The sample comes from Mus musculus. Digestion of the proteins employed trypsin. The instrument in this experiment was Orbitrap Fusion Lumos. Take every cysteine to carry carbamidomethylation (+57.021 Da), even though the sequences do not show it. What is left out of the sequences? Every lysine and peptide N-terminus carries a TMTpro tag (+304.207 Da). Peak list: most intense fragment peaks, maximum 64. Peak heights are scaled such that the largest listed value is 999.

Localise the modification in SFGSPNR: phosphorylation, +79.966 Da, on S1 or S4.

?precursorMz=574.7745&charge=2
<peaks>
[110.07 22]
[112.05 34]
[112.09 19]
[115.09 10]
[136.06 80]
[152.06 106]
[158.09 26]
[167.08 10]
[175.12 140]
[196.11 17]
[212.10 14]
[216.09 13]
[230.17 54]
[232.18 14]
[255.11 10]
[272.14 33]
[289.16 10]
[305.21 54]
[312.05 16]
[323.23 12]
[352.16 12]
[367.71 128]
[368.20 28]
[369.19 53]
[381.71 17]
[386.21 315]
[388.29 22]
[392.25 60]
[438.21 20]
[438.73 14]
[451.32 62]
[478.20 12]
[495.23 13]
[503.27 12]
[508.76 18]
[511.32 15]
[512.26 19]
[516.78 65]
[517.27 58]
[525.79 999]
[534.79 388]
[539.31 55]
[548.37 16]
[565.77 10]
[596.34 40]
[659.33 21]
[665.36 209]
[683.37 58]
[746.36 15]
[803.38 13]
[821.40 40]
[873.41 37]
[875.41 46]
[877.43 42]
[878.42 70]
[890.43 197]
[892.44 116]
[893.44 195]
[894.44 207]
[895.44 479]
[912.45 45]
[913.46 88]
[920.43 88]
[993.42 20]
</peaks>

The peptide is SFGS[+79.9663]PNR, with the modification on S4. Evidence: b1 at 392.25, b2 at 539.31 and b3 at 596.34. Fits S4. Does not fit S1.

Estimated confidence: 99%
Interpreted peaks: immonium R-NH3 at 112.09, y1-NH3 at 158.09, y1 at 175.12, y2-NH3 at 272.14, y2 at 289.16, tag ion at 305.21, y3-H2O at 368.20, y3-NH3 at 369.19, y3 at 386.21, b1 at 392.25, a2 at 511.32, y5-H3PO4 at 512.26, precursor-H3PO4 2+ at 525.79, b2 at 539.31, precursor-H2O 2+ at 565.77, b3 at 596.34, y6-H3PO4 at 659.33, b4-H3PO4 at 665.36